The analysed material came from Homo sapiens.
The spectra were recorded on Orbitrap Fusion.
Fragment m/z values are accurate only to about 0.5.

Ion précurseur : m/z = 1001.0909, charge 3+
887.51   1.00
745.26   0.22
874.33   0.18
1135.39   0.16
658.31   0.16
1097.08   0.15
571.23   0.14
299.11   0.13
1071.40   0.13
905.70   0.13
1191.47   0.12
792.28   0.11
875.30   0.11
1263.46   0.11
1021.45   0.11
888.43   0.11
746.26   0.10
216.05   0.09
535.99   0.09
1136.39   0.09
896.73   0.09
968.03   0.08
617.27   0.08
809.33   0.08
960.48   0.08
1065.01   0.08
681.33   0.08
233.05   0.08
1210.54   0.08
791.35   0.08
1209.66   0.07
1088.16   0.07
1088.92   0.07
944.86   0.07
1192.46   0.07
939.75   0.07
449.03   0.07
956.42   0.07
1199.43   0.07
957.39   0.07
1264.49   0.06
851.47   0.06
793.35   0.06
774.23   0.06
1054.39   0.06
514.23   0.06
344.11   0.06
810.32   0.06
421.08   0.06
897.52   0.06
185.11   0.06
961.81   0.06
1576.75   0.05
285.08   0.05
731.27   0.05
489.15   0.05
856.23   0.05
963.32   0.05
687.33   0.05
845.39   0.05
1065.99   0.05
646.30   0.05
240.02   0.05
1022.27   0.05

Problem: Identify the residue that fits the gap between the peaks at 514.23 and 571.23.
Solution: For a gap of 57.00, the match is glycine (G), with residue mass 57.02.

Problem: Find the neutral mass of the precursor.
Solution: M = (m/z − 1.00728) × 3 = 3000.251 Da.

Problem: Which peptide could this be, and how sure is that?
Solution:
* QSSYSQQPYNNQGQQQNM(ox)ESSGSQGGR(+10) (very strong)

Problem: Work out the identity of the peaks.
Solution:
185.11 → y(1)
216.05 → b(2)
285.08 → b(3)-H2O
299.11 → y(3)
449.03 → b(4)-NH3
514.23 → y(5)
571.23 → y(6)
658.31 → y(7)
681.33 → b(6)
687.33 → y(13)-H2O^2+
745.26 → y(8)
746.26 → y(8) isotope
791.35 → b(7)-H2O
792.28 → b(7)-NH3
793.35 → b(7)-NH3 isotope
809.33 → b(7)
856.23 → y(9)-H2O
874.33 → y(9)
875.30 → y(9) isotope
1021.45 → y(10)
1022.27 → y(10) isotope
1097.08 → y(20)^2+
1135.39 → y(11)
1136.39 → y(11) isotope
1263.46 → y(12)
1264.49 → y(12) isotope
1576.75 → y(15)

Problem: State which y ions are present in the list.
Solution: y1, y3, y5, y6, y7, y8, y9, y10, y11, y12, y15 and y20.